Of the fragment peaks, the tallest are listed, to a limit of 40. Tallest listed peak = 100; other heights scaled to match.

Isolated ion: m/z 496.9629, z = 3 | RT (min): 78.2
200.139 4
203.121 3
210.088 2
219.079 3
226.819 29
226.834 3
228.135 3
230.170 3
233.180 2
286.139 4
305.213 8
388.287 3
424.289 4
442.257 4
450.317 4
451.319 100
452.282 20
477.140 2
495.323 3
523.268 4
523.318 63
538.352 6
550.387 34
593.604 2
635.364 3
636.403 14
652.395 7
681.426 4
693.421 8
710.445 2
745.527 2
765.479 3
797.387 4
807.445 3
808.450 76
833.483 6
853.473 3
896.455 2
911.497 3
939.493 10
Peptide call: [TMTpro]-FAIGDMVK[TMTpro], near certain
Chemical formula: C56[13C]14H115N11[15N]4O17S
Calculated monoisotopic mass: 1487.8667 Da
Intensity explained: 76%
Source protein: Tetratricopeptide repeat protein (Bd0831, Q6MPL8)
Taxon: Bdellovibrio bacteriovorus
Identified fragments: 451.32 y1+, 550.39 y2+, 681.43 y3+, 853.47 y5+, 452.28 b1+, 523.32 b2+, 636.40 b3+, 693.42 b4+, 808.45 b5+, 939.49 b6+, 424.29 a1+, 495.32 a2+, 911.50 a6+, 286.14 internal IGD, 305.21 tag ion

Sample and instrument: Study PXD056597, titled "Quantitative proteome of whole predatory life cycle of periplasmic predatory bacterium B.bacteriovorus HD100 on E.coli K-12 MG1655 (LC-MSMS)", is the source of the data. The origin of the sample is Bdellovibrio bacteriovorus HD100. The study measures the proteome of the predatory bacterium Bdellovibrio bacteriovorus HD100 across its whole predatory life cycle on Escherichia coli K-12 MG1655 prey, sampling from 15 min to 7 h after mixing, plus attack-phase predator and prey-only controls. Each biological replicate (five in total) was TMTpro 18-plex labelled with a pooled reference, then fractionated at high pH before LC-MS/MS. The sample: strain: HD100 and K-12 MG1655; material: cell pellet; genotype: wild type; medium: Ca/HEPES buffer. The peptides result from digestion with trypsin. MS/MS acquired on Orbitrap Fusion Lumos.